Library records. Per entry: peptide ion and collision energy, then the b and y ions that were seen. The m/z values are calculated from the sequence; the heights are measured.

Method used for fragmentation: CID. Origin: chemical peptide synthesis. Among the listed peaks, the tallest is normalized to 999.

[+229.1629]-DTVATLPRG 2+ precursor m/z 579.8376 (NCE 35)
232.140 (23) (y2), 272.166 (34) (y5(2+))
329.193 (170) (y3), 345.197 (500) (b1)
442.277 (329) (y4), 446.245 (295) (b2)
542.322 (704) (b8(2+)), 543.325 (250) (y5)
545.313 (340) (b3), 614.362 (397) (y6)
616.350 (340) (b4), 713.430 (295) (y7)
717.398 (999) (b5), 814.478 (772) (y8)
830.482 (647) (b6), 927.535 (23) (b7)

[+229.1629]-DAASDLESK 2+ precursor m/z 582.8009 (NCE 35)
234.145 (460) (y2), 345.197 (160) (b1)
363.187 (60) (y3), 375.187 (20) (y7(2+))
416.234 (40) (b2), 476.271 (509) (y4)
487.271 (90) (b3), 591.298 (30) (y5)
678.330 (30) (y6), 689.330 (999) (b5)
749.368 (30) (y7), 802.414 (270) (b6)
820.405 (50) (y8), 931.457 (989) (b7)
1018.489 (160) (b8)

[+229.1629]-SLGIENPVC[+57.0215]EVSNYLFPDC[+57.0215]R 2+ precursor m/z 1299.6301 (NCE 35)
430.286 (111) (b2), 487.308 (333) (b3)
547.229 (666) (y4), 600.392 (333) (b4)
694.298 (444) (y5), 729.434 (555) (b5)
807.382 (222) (y6), 843.477 (888) (b6)
940.530 (111) (b7), 970.445 (333) (y7)
1039.599 (444) (b8), 1084.488 (222) (y8)
1171.520 (777) (y9), 1199.629 (222) (b9)
1270.589 (555) (y10), 1328.672 (333) (b10)
1399.631 (222) (y11), 1427.740 (444) (b11)
1514.772 (222) (b12), 1559.662 (444) (y12)
1628.815 (222) (b13), 1658.730 (111) (y13)
1755.783 (999) (y14), 1791.878 (333) (b14)
1869.826 (555) (y15), 1904.963 (666) (b15)
1998.868 (222) (y16)

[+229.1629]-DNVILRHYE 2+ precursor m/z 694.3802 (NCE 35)
311.124 (70) (y2), 345.197 (420) (b1)
415.730 (20) (y6(2+)), 448.183 (210) (y3)
459.240 (140) (b2), 470.793 (230) (b6(2+))
522.285 (80) (y8(2+)), 539.322 (340) (b7(2+))
558.308 (260) (b3), 604.284 (140) (y4)
620.854 (999) (b8(2+)), 671.393 (420) (b4)
717.368 (120) (y5), 784.477 (260) (b5)
830.452 (210) (y6), 929.520 (100) (y7)
940.578 (290) (b6), 1043.563 (480) (y8)
1077.637 (50) (b7)

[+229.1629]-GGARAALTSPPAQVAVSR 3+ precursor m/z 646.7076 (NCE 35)
262.151 (30) (y2), 266.166 (20) (y5(2+))
286.179 (90) (b4(2+)), 287.192 (20) (b1)
321.698 (40) (b5(2+)), 344.213 (50) (b2)
357.216 (70) (b6(2+)), 361.219 (50) (y3)
365.714 (40) (y7(2+)), 414.240 (220) (y8(2+))
415.250 (90) (b3), 432.257 (160) (y4)
462.767 (899) (y9(2+)), 464.282 (190) (b8(2+))
506.283 (20) (y10(2+)), 507.798 (500) (b9(2+))
531.325 (130) (y5), 556.807 (170) (y11(2+))
571.351 (20) (b4), 604.851 (140) (b11(2+))
613.349 (30) (y12(2+)), 640.370 (320) (b12(2+))
648.867 (20) (y13(2+)), 659.383 (120) (y6)
704.399 (999) (b13(2+)), 713.426 (30) (b6)
730.421 (150) (y7), 753.933 (539) (b14(2+))
762.436 (30) (y15(2+)), 789.452 (619) (b15(2+))
797.955 (30) (y16(2+)), 826.510 (100) (b7)
827.473 (649) (y8), 838.986 (230) (b16(2+))
882.502 (290) (b17(2+)), 924.526 (789) (y9)
927.557 (80) (b8), 1011.558 (220) (y10)
1014.589 (240) (b9), 1112.606 (110) (y11)
1225.690 (20) (y12), 1296.727 (30) (y13)
1367.764 (40) (y14)

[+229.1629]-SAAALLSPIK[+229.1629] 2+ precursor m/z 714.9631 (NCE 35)
317.202 (110) (b1), 376.276 (360) (y1)
388.239 (170) (b2), 459.276 (330) (b3)
489.360 (50) (y2), 530.314 (659) (b4)
586.413 (979) (y3), 643.398 (869) (b5)
673.445 (999) (y4), 756.482 (739) (b6)
786.529 (519) (y5), 843.514 (609) (b7)
899.613 (300) (y6), 970.650 (230) (y7)
1041.687 (130) (y8), 1053.651 (110) (b9)
1112.724 (80) (y9)

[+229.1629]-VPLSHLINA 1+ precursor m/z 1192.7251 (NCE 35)
539.375 (80) (b3), 567.325 (30) (y5)
626.407 (150) (b4), 654.357 (40) (y6)
763.466 (420) (b5), 767.441 (10) (y7)
864.494 (999) (y8), 876.550 (819) (b6)
989.635 (979) (b7), 1103.677 (579) (b8)

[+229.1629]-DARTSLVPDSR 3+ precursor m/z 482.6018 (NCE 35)
175.119 (20) (y1), 262.151 (480) (y2)
287.153 (10) (y5(2+)), 345.197 (100) (b1)
437.253 (20) (b6(2+)), 474.231 (10) (y4)
486.787 (30) (b7(2+)), 551.304 (160) (y10(2+))
592.827 (999) (b9(2+)), 636.343 (10) (b10(2+))